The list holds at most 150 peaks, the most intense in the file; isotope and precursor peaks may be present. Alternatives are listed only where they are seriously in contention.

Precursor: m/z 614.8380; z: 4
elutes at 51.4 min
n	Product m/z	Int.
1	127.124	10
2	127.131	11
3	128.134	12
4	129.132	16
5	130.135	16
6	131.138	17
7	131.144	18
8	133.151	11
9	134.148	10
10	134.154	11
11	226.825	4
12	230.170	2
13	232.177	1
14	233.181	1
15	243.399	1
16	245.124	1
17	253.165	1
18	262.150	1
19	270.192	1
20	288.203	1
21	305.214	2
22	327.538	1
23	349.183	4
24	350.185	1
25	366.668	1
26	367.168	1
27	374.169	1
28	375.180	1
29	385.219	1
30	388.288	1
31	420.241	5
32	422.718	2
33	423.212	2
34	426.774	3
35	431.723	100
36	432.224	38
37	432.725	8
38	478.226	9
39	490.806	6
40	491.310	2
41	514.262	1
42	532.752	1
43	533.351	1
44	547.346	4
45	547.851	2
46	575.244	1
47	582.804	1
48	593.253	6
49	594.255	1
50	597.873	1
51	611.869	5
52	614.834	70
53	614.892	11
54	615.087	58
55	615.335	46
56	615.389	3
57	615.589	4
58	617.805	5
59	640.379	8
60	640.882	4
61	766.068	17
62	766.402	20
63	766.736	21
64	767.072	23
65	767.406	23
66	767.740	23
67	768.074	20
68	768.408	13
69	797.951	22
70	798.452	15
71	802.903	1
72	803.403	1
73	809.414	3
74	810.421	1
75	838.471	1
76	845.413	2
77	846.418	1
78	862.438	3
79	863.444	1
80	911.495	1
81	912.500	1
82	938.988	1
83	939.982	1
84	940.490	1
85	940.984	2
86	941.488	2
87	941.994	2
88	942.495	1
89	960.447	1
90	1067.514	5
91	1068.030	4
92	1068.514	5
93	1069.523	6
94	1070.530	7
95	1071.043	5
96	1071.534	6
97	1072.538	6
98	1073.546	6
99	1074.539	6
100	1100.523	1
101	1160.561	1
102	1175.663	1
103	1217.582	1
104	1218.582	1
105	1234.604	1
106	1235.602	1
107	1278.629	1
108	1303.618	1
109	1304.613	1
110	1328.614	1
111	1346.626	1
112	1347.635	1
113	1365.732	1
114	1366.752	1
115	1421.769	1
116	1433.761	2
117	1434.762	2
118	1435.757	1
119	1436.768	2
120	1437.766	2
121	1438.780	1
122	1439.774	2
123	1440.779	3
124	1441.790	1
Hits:
  [+304.2071]-DK[+304.2071]QIEGISDIRDESSR (confident)
Modifications: a TMTpro tag on the N-terminus and a TMTpro tag on K2
Chemical formula: C90[13C]14H176N26[15N]4O37
Precursor mass error: +2.7 ppm
Bond coverage: 13 of 15
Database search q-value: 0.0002
Stretches of unproven order: S8-D9, S15-R16
Fragment annotation: 262.150 y2; 349.183 y3; 478.226 y4; 593.253 y5; 375.180 y6 2+; 862.438 y7; 431.723 y7 2+; 532.752 y9 2+; 1234.604 y11; 617.805 y11 2+; 802.903 y14 2+; 420.241 b1; 426.774 b2 2+; 490.806 b3 2+; 547.346 b4 2+; 611.869 b5 2+; 640.379 b6 2+; 797.951 b9 2+; 245.124 y2-NH3; 575.244 y5-H2O; 366.668 y6-NH3 2+; 845.413 y7-NH3; 422.718 y7-H2O 2+; 423.212 y7-NH3 2+; 960.447 y8-NH3; 1160.561 y10-NH3; 1217.582 y11-NH3; 1346.626 y12-NH3; 614.834 p 4+; 270.192 int. IR; 385.219 int. DIR; 514.262 int. IRDE; 305.214 whole tag; 127.124 reporter; 127.131 reporter; 128.134 reporter; 129.132 reporter; 130.135 reporter; 131.138 reporter; 131.144 reporter; 133.151 reporter; 134.148 reporter; 134.154 reporter; 350.185 y3 M+1; 367.168 y6-NH3 2+ M+1; 432.224 y7 2+ M+1; 432.725 y7 2+ M+2; 491.310 b3 2+ M+1; 547.851 b4 2+ M+1; 594.255 y5 M+1; 615.087 p 4+ M+1; 615.335 p 4+ M+2; 615.589 p 4+ M+3; 640.882 b6 2+ M+1; 798.452 b9 2+ M+1; 846.418 y7-NH3 M+1; 863.444 y7 M+1; 1218.582 y11-NH3 M+1; 1235.602 y11 M+1; 1347.635 y12-NH3 M+1

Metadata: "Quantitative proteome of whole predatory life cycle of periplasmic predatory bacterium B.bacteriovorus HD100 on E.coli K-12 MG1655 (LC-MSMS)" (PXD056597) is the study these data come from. This sample is of Bdellovibrio bacteriovorus HD100 origin. The sample: strain: HD100 and K-12 MG1655; material: cell pellet; genotype: wild type; medium: Ca/HEPES buffer. The digestion used trypsin. Instrument used: Orbitrap Fusion Lumos.